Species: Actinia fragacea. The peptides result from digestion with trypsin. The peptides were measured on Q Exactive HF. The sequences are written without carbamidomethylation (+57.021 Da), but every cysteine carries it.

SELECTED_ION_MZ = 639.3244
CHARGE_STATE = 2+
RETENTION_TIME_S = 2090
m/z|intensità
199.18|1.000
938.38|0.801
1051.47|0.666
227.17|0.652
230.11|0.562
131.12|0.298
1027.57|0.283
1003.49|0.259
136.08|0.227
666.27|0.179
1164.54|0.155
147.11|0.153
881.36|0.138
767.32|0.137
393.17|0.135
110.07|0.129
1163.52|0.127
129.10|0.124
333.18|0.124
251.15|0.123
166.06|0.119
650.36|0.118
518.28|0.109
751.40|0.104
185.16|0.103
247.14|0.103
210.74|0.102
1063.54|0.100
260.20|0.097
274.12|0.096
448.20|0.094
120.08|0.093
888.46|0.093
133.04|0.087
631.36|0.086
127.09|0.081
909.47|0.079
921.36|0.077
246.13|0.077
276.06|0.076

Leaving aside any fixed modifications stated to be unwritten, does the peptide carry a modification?
No, none to report.

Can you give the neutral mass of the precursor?
Multiplying (m/z − 1.00728) by 2 gives a neutral mass of 1276.634 Da.

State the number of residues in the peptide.
Length: 12 residues.

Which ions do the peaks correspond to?
147.11 -> y1, 333.18 -> y3, 448.20 -> y4, 666.27 -> y6, 767.32 -> y7, 881.36 -> y8, 938.38 -> y9, 1051.47 -> y10, 227.17 -> b2, 129.10 -> y1-H2O, 921.36 -> y9-NH3, 199.18 -> a2

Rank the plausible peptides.
1. ILIGNTSMDADK 99%

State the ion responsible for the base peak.
The ion a2 gives the peak at m/z 199.18; it corresponds to the first 2 residues (IL), charge 1+, minus CO.

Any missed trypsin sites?
None.

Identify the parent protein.
T-complex protein 1 subunit beta (LOC116289398, A0A6P8HHW9, Actinia tenebrosa), residues 235 to 246.